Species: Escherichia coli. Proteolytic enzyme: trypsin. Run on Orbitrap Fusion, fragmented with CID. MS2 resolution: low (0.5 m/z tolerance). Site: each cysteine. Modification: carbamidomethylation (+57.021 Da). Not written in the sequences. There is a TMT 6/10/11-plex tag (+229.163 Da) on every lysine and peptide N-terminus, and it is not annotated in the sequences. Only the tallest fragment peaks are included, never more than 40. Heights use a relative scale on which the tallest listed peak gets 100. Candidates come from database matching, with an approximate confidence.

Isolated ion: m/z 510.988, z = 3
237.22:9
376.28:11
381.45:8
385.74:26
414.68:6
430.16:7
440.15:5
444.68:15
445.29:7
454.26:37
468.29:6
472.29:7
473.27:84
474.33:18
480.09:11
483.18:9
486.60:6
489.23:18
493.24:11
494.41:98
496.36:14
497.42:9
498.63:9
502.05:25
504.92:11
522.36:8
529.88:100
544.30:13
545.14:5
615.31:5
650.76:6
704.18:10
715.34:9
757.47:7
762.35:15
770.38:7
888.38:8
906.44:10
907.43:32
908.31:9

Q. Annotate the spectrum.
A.
- y1+ +K, 376.28
- y2+ +P, 473.27
- y2++, 237.22
- y3+ +A, 544.30
- b5+, 757.47
- b6+ +M, 888.38
- b6++, 444.68
- b7++ +V, 494.41
- b8++ +A, 529.88
- b2-H2O+, 440.15
- a2+, 430.16
- prec-H2O+++, 504.92
- y2+ isotope, 474.33
- y3+ isotope, 545.14

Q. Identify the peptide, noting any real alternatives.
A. DITVVMVAPK (prob. 99%)

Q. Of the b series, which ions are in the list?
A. b5, b6, b7 and b8.

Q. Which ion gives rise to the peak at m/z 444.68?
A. The signal at m/z 444.68 is annotated b6++: the first 6 residues (DITVVM), charge 2+.